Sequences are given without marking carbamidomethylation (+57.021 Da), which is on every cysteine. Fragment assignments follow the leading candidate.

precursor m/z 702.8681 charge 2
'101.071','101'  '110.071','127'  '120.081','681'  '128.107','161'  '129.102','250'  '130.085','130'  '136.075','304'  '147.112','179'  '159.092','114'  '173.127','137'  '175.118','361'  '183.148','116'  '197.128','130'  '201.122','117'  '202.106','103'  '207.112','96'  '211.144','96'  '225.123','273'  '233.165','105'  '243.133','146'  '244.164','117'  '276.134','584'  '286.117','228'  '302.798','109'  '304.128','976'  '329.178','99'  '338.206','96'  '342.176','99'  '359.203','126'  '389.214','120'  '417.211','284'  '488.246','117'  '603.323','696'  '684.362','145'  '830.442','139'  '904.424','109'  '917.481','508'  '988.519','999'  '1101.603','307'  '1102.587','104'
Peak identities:
- immonium Q, 101.07
- immonium F, 120.08
- y1, 175.12
- internal-VP, 197.13
- a2, 276.13
- b2-H2O, 286.12
- b2, 304.13
- y3-NH3, 342.18
- y3, 359.20
- a3, 389.21
- b3, 417.21
- b4, 488.25
- y5, 603.32
- y7, 830.44
- y8, 917.48
- y9, 988.52
- y10, 1101.60
Matches: {"[Acetyl]-NFLASQVPFPSR": "likely"}
Precursor neutral mass: 1403.722 Da

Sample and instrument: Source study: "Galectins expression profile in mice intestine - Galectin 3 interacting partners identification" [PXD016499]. Species sampled: Mus musculus. Conditions of this sample: strain: C57BL/6; material: jejunum enterocytes. The peptides come from proteins digested with trypsin. Fragmentation = HCD.